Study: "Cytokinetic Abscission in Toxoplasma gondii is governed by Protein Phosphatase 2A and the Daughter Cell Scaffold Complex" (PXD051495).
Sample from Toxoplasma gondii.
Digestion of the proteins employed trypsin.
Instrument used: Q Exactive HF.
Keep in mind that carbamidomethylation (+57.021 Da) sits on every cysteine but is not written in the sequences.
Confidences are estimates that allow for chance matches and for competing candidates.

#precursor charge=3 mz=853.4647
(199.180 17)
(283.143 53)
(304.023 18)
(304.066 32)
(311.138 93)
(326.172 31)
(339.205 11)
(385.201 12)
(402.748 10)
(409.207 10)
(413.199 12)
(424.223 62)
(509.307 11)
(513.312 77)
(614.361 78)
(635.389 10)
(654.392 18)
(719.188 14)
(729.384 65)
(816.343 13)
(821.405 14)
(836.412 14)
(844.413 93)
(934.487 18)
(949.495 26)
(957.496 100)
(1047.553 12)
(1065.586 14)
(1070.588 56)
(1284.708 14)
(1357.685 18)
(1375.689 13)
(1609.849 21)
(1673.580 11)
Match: YFILPDSLPLDTLLIDDTPLQR
Confidence: 99%
Not ruled out: -
PTMs: none
Molecular formula: C119H188N26O36
Monoisotopic mass: 2557.3680 Da
Cleavages seen: 12 of 21
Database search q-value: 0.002
From protein: Small nuclear ribonucleoprotein Sm D1 (TGME49_267350, A0A125YGA1)
Residues: 67-88
Species: Toxoplasma gondii
Marked peaks: y4 (513.312); y5 (614.361); y6 (729.384); y7 (844.413); y8 (957.496); y9 (1070.588); y11 (1284.708); y14 (1609.849); b2 (311.138); b3 (424.223); b7 (836.412); b8 (949.495); b12 (1375.689); b12-H2O (1357.685); a2 (283.143); internal LPD (326.172); internal LPDS (413.199)